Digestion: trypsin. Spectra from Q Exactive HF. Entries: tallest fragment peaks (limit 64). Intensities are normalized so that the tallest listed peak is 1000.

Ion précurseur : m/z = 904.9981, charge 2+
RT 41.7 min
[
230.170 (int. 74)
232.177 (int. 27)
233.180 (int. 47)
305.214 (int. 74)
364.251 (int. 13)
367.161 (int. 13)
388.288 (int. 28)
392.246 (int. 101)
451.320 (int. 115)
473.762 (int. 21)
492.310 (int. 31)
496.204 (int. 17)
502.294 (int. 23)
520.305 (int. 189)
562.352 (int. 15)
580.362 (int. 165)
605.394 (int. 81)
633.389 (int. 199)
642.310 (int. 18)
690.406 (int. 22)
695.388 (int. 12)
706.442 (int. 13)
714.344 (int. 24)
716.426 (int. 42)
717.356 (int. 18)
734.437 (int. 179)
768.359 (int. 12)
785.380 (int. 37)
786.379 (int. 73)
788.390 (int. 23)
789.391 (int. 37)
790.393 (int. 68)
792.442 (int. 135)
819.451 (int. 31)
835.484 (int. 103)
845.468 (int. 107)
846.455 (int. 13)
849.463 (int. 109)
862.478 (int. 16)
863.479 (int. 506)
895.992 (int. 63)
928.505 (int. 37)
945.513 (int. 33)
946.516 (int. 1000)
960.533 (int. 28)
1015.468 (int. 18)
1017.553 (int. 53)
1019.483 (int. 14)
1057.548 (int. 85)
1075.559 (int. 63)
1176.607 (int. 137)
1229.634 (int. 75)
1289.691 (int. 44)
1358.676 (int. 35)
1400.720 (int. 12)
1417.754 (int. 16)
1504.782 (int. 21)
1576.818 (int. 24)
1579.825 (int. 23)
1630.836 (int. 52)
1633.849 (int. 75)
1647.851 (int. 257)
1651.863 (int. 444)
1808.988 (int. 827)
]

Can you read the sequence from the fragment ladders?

Precursor (2+) at m/z 904.9981: neutral mass 1807.982 Da.

Reading the y ions from the C-terminus, with water plus a proton (19.018) as the start:
y1 451.320: +432.302 = K(+304.21)
y2 580.362: +129.042 = E
y3 695.388: +115.026 = D
y4 792.442: +97.054 = P
y5 849.463: +57.021 = G
y6 946.516: +97.053 = P
y7 1075.559: +129.043 = E
y8 1176.607: +101.048 = T
y9 1289.691: +113.084 = L/I
y10 1417.754: +128.063 = Q
Delta mass, final y ion to intact peptide (MH+): 391.23 = S with the terminal +304.21

b ladder, read from the N-terminal end, beginning with a proton (1.007):
b1 392.246: +391.239 = S with the terminal +304.21
b2 520.305: +128.059 = Q
b3 633.389: +113.084 = L/I
b4 734.437: +101.048 = T
b5 863.479: +129.042 = E
b6 960.533: +97.054 = P
b7 1017.553: +57.020 = G
b9 1229.634: +212.081 = a gap that may be D + P (this step gives no order)
b10 1358.676: +129.042 = E
Going from the last b ion to the whole peptide (MH+ minus water): 432.30 = K(+304.21)

The peptide [TMTpro]-SQITEPGPDEK[TMTpro] is the match, with a theoretical mass of 1807.981 Da. The steps do not tell L from I, so the letters chosen there are not shown by the ladders.

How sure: firm
Ions assigned: 305.214 (whole tag), 364.251 (a1), 367.161 (internal PGPD), 392.246 (b1), 451.320 (y1), 473.762 (y6²⁺), 492.310 (a2), 496.204 (internal PGPDE), 502.294 (b2-H2O), 520.305 (b2), 562.352 (y2-H2O), 580.362 (y2), 605.394 (a3), 633.389 (b3), 695.388 (y3), 706.442 (a4), 716.426 (b4-H2O), 734.437 (b4), 792.442 (y4), 835.484 (a5), 845.468 (b5-H2O), 846.455 (b5-NH3), 849.463 (y5), 863.479 (b5), 895.992 (parent-H2O²⁺), 928.505 (y6-H2O), 946.516 (y6), 960.533 (b6), 1017.553 (b7), 1057.548 (y7-H2O), 1075.559 (y7), 1176.607 (y8), 1229.634 (b9), 1289.691 (y9), 1358.676 (b10), 1400.720 (y10-NH3), 1417.754 (y10), 1808.988 (parent)